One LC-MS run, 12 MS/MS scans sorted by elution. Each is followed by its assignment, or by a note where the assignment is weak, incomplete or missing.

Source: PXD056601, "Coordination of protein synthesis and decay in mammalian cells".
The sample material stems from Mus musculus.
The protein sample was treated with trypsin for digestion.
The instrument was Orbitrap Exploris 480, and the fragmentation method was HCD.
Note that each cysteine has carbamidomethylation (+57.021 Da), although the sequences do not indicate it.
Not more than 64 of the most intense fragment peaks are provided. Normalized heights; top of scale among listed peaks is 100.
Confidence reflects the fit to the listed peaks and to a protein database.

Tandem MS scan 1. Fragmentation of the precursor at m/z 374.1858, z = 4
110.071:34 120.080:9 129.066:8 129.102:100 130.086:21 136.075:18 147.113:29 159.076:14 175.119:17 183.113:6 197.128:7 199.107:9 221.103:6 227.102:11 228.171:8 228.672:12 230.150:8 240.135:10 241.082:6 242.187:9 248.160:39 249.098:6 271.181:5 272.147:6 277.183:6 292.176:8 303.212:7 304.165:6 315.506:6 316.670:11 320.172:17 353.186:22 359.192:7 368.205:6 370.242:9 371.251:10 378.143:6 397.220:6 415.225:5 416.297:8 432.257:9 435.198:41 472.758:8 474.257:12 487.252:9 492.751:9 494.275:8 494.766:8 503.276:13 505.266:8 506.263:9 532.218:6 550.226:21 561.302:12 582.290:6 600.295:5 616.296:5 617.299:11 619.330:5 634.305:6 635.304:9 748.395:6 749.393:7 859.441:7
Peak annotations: 129.10 [y1-H2O], 130.09 [y1-NH3], 136.08 [imm. Y], 147.11 [y1], 230.15 [y2-H2O], 248.16 [y2], 292.18 [a2], 315.51 [y8^3], 320.17 [b2], 415.23 [y7-H2O^2], 435.20 [b3], 472.76 [y8^2], 474.26 [y4-NH3], 532.22 [b4-H2O], 550.23 [b4]
ID: RYDDPEVQKDTK
Certainty: 0.99
Alternative assignments: n/a
Molecular formula: C63H100N18O24; Backbone bonds with an ion: 5 of 11; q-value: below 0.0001

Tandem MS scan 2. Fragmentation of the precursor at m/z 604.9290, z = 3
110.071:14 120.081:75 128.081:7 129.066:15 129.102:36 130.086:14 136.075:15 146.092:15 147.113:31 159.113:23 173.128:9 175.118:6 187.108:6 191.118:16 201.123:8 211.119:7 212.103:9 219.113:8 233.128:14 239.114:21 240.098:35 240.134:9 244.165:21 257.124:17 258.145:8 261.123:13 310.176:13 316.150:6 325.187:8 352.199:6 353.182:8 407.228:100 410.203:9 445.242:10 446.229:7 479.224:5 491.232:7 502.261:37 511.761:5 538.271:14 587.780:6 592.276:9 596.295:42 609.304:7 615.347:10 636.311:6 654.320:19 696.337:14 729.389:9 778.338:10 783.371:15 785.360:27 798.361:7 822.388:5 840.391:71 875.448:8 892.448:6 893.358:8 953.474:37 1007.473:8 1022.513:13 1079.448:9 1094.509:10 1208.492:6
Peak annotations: 120.08 [imm. F], 129.10 [y1-H2O], 130.09 [y1-NH3], 147.11 [y1], 191.12 [a2], 219.11 [b2], 244.17 [y2], 491.23 [y4], 592.28 [y5], 778.34 [y7], 893.36 [y8], 1079.45 [y9], 1208.49 [y10]
ID: FAEEKEWDGETSCPK
Certainty: 0.99
Alternative assignments: n/a
Molecular formula: C78H113N19O29S; Backbone bonds with an ion: 9 of 14; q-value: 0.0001
Likely interfering peptide: LSDYNIGPNSK, 2+, precursor 604.30. Ions: 201.12 [b2], 316.15 [b3], 445.24 [y4], 502.26 [y5], 615.35 [y6], 729.39 [y7], 892.45 [y8], 1007.47 [y9], 1094.51 [y10]

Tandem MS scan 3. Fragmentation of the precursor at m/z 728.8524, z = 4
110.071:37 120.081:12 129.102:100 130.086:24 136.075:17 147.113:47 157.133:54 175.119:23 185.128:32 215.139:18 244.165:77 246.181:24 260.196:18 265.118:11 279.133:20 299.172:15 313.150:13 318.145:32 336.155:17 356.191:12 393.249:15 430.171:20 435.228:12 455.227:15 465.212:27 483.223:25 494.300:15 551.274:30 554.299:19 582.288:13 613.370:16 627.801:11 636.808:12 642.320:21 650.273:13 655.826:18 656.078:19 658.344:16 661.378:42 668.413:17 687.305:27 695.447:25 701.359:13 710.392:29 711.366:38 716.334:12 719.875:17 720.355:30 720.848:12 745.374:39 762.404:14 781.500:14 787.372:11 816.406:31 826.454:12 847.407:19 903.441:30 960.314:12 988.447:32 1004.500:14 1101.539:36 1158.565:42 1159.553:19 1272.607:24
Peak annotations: 110.07 [imm. H], 129.10 [y1-H2O], 130.09 [y1-NH3], 136.08 [imm. Y], 147.11 [y1], 260.20 [y2], 265.12 [a2], 430.17 [b3], 655.83 [y24^4], 656.08 [y24^4+i], 661.38 [y12^2], 668.41 [y6], 762.40 [y14^2], 781.50 [y7], 826.45 [y15^2]
ID: YEHANDDDTSLKSDPEGEKIHTGLLK
Certainty: 0.90
Alternative assignments: n/a
Molecular formula: C124H194N34O47; Backbone bonds with an ion: 9 of 25; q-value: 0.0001

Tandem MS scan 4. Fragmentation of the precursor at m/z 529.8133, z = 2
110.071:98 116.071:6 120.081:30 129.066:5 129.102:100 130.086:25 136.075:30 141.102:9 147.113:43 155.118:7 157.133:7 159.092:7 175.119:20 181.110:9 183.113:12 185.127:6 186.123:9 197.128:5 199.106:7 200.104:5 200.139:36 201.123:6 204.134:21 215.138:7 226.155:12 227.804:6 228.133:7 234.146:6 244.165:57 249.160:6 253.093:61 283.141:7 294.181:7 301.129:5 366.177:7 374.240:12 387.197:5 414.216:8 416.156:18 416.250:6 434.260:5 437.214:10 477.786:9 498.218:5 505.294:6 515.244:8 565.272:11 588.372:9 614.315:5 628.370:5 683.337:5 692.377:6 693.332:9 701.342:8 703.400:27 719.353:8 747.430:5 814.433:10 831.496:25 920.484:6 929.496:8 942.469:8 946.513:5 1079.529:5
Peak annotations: 129.10 [y1-H2O], 130.09 [y1-NH3], 147.11 [y1], 186.12 [y2-H2O], 200.14 [a2], 204.13 [y2], 228.13 [b2], 244.17 [y5^2], 374.24 [y4], 416.25 [y8^2], 588.37 [y6], 703.40 [y7], 831.50 [y8]
ID: NLKDTLGLGK
Certainty: 0.70
Alternative assignments: NLKDTLGIGK (0.30)
The I/L forms fit the peaks equally well.

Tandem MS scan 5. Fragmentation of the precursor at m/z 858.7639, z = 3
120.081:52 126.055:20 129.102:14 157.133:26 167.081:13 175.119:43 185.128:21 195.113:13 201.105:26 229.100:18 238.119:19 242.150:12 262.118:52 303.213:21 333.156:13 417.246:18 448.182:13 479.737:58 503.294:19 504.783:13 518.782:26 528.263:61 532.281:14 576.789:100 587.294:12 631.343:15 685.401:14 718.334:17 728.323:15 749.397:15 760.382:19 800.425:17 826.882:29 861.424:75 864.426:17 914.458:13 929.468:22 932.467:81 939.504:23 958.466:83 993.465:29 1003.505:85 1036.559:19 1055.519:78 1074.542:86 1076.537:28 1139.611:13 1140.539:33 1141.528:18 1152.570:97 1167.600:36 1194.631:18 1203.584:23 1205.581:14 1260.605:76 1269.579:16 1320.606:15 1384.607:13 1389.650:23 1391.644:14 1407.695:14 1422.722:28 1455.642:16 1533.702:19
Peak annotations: 129.10 [y1-H2O], 201.11 [a2], 229.10 [b2], 479.74 [y8^2], 528.26 [y9^2], 576.79 [y10^2], 587.29 [PPAPSH internal], 718.33 [b7], 914.46 [b9], 958.47 [y8], 1055.52 [y9], 1152.57 [y10], 1167.60 [b12], 1407.70 [y13], 1422.72 [b15]
ID: MPPAPSHPVGPVPSAPPPPEQMQTK
Certainty: 0.90
Alternative assignments: n/a
Molecular formula: C115H180N30O33S2; Backbone bonds with an ion: 7 of 24; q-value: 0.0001
Likely interfering peptide: FNADEFEDM(ox)VAEKR, 2+, precursor 858.88. Ions: 175.12 [y1], 262.12 [b2], 303.21 [y2], 333.16 [b3], 448.18 [b4], 503.29 [y4], 749.40 [y6], 864.43 [y7], 993.47 [y8], 1140.54 [y9], 1269.58 [y10], 1384.61 [y11], 1455.64 [y12]

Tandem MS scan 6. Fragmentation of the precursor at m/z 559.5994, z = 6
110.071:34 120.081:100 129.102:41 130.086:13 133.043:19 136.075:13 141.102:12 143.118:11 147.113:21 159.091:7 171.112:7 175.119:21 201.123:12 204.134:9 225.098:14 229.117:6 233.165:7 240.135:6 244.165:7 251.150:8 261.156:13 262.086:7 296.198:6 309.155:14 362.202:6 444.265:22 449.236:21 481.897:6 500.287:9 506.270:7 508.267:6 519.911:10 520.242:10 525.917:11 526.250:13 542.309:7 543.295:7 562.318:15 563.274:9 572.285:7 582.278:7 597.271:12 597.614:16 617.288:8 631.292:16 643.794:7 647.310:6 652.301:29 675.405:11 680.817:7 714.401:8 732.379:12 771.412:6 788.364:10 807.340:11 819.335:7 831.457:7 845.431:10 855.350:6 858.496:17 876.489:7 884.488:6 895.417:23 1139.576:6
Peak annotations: 110.07 [imm. H], 120.08 [imm. F], 129.10 [y1-H2O], 130.09 [y1-NH3], 133.04 [imm. C(cam)], 136.08 [imm. Y], 141.10 [a2], 147.11 [y1], 201.12 [VT internal], 204.13 [y2], 225.10 [SH internal], 251.15 [HI internal], 261.16 [y3], 362.20 [y4], 449.24 [y5], 506.27 [b5], 525.92 [b15^3], 526.25 [b15^3+i], 562.32 [y6], 563.27 [y11-H2O^2], 572.29 [y11^2], 597.27 [b17^3], 631.29 [b12^2], 643.79 [y12-NH3^2], 652.30 [y12^2], 675.41 [y7], 680.82 [b13^2], 788.36 [b15^2], 895.42 [b17^2]
ID: APSHIYSGHSSHVTNVDFLCEDSHLISTGGK
Certainty: 0.90
Alternative assignments: n/a
Molecular formula: C144H218N42O49S; Backbone bonds with an ion: 14 of 30; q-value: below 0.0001

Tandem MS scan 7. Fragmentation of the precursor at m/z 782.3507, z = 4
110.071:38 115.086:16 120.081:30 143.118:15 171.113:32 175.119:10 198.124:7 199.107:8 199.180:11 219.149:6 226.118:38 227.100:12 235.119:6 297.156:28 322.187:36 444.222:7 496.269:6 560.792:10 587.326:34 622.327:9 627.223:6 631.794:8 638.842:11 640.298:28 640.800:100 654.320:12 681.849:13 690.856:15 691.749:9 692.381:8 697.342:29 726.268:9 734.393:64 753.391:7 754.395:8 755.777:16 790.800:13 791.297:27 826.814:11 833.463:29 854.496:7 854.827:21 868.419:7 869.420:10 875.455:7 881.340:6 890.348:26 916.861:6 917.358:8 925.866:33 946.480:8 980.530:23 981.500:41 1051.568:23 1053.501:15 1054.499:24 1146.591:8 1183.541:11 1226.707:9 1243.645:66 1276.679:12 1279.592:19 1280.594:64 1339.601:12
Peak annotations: 110.07 [imm. H], 120.08 [imm. F], 171.11 [a2], 175.12 [y1], 199.11 [b2], 297.16 [APQ internal], 444.22 [PQAF internal], 587.33 [y5], 638.84 [y11^2], 734.39 [y6], 790.80 [b14^2], 833.46 [y7], 854.83 [b15^2], 881.34 [b16-H2O^2], 890.35 [b16^2], 916.86 [b17-H2O^2], 917.36 [b17-NH3^2], 925.87 [b17^2], 980.53 [y8], 1051.57 [y9], 1276.68 [y11]
ID: TPHGTSEEGHCEEEQAAPQAFVFGQNLR
Certainty: 0.90
Alternative assignments: n/a
Molecular formula: C132H196N40O47S; Backbone bonds with an ion: 11 of 27; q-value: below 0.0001

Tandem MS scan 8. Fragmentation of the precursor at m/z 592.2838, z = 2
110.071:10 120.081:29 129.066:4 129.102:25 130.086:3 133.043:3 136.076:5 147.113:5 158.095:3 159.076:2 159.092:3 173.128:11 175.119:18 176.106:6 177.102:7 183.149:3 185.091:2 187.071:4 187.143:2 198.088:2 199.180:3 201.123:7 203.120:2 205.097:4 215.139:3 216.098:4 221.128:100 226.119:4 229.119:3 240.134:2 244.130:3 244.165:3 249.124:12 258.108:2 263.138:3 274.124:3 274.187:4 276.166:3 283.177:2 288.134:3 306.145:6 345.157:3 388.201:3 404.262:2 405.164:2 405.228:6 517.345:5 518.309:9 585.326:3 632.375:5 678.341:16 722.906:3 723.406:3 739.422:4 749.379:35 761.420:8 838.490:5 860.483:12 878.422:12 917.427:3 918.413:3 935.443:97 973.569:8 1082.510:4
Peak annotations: 120.08 [imm. F], 133.04 [imm. C(cam)], 158.10 [y1-NH3], 159.08 [GE-CO internal], 175.12 [y1], 177.10 [FG-CO internal], 187.07 [GE internal], 205.10 [FG internal], 221.13 [a2], 249.12 [b2], 258.11 [GEA internal], 274.12 [CL internal], 274.19 [y2], 288.13 [b3-H2O], 306.15 [b3], 345.16 [ACL internal], 388.20 [y3-NH3], 405.16 [CLM internal], 405.23 [y3], 518.31 [y4], 678.34 [y5], 749.38 [y6], 878.42 [y7], 917.43 [y8-H2O], 918.41 [y8-NH3], 935.44 [y8], 1082.51 [y9]
ID: TFGEACLMVR
Certainty: 0.99
Alternative assignments: n/a
Molecular formula: C50H82N14O15S2; Backbone bonds with an ion: 9 of 9; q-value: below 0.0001

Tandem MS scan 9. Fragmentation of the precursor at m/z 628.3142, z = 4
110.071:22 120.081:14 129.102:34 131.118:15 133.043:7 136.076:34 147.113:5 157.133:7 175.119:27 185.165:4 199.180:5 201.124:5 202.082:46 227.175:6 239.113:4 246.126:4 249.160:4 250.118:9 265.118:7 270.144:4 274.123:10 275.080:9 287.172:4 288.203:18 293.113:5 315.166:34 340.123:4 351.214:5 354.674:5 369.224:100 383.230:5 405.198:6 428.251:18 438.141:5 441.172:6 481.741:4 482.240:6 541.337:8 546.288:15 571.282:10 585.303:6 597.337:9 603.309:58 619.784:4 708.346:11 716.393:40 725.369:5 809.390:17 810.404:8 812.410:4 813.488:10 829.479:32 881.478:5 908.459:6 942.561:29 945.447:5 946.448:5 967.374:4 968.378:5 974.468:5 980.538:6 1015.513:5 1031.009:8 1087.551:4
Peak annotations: 110.07 [imm. H], 133.04 [imm. C(cam)], 136.08 [imm. Y], 175.12 [y1], 246.13 [a2], 274.12 [b2], 340.12 [HSD internal], 351.21 [y3-H2O], 354.67 [y6^2], 369.22 [y3], 405.20 [y7^2], 438.14 [CNY internal], 441.17 [THSD internal], 571.28 [y5], 708.35 [y6], 809.39 [y7], 908.46 [y8]
ID: ICNYEGPAKIEVDLVTHSDPPR
Certainty: 0.90
Alternative assignments: n/a
Molecular formula: C109H172N30O36S; Backbone bonds with an ion: 7 of 21; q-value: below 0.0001
Likely interfering peptide: SNILLLGPTGSGK, 2+, precursor 628.86. Ions: 147.11 [y1], 202.08 [b2], 315.17 [b3], 428.25 [b4], 541.34 [b5], 546.29 [y6], 603.31 [y7], 716.39 [y8], 829.48 [y9], 942.56 [y10]

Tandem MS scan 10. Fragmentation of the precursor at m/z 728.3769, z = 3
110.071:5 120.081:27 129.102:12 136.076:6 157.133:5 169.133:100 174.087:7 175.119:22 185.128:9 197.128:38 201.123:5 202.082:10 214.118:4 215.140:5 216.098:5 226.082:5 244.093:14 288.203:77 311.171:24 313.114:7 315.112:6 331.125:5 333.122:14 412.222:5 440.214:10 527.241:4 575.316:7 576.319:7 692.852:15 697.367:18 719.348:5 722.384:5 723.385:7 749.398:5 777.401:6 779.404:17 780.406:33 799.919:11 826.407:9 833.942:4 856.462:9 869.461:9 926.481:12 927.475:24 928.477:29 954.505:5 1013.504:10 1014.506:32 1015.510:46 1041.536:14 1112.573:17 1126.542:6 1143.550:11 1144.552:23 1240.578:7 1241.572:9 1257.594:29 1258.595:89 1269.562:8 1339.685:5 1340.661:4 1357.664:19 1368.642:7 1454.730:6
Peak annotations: 136.08 [imm. Y], 174.09 [a2], 175.12 [y1], 202.08 [b2], 315.11 [b3-H2O], 333.12 [b3], 697.37 [y5], 719.35 [y12-NH3^2], 777.40 [y13^2], 826.41 [y6], 833.94 [y14^2], 869.46 [y15^2], 954.51 [y7], 1041.54 [y8], 1112.57 [y9], 1454.73 [y12]
ID: NSMIALVDNLASKEPYYVR
Certainty: 0.99
Alternative assignments: n/a
Molecular formula: C97H155N25O30S; Backbone bonds with an ion: 12 of 18; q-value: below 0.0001

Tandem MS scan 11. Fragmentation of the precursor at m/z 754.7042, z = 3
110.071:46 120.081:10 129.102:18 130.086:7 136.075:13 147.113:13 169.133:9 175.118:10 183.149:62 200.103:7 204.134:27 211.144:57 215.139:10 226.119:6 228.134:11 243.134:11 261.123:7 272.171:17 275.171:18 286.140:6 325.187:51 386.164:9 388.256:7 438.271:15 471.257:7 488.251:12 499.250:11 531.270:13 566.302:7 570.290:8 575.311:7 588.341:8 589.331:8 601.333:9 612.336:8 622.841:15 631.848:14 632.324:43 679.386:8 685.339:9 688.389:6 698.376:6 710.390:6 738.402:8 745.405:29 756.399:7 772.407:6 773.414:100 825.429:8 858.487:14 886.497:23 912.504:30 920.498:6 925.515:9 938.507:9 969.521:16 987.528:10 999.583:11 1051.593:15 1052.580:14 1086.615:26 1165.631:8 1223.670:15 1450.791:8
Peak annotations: 175.12 [y1], 215.14 [a2], 243.13 [b2], 272.17 [y2], 531.27 [y4], 632.32 [y5], 685.34 [b6], 745.41 [y6], 858.49 [y7], 969.52 [y8-H2O], 987.53 [y8]
ID: IEEDVVVTDSGMELLTCVPR
Certainty: 0.90
Alternative assignments: n/a
Molecular formula: C95H160N24O35S2; Backbone bonds with an ion: 9 of 19; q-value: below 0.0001
Likely interfering peptide: IPLNPYLNLHSLLPSSNLAGK, 3+, precursor 754.43. Ions: 147.11 [y1], 204.13 [y2], 211.14 [b2], 275.17 [y3], 388.26 [y4], 438.27 [b4], 589.33 [y6], 773.41 [y8], 886.50 [y9], 925.52 [b8], 999.58 [y10], 1086.62 [y11], 1223.67 [y12], 1450.79 [y14]

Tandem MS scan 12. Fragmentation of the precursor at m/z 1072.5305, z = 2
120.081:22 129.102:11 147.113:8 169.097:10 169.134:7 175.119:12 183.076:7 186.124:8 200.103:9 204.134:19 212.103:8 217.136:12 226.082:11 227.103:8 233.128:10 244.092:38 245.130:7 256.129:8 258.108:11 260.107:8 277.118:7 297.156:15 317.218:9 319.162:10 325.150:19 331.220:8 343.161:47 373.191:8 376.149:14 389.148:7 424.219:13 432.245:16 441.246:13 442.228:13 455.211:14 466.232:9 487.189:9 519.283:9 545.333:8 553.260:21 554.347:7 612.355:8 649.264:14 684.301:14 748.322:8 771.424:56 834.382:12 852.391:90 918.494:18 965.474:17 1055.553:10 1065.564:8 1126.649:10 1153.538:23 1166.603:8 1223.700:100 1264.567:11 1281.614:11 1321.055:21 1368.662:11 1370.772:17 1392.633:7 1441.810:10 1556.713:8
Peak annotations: 120.08 [imm. F], 175.12 [y1], 612.36 [y11^2], 1126.65 [y10], 1223.70 [y11], 1370.77 [y12], 1441.81 [y13]
ID: SAEPASCAFPPEVLESLALR
Certainty: 0.90
Alternative assignments: n/a
Molecular formula: C94H150N24O31S; Backbone bonds with an ion: 5 of 19; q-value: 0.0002
Likely interfering peptide: IMQEFESDTFFPEIDLGK, 2+, precursor 1073.51. Ions: 147.11 [y1], 204.13 [y2], 245.13 [b2], 317.22 [y3], 373.19 [b3], 432.25 [y4], 545.33 [y5], 771.42 [y7], 918.49 [y8], 1065.56 [y9]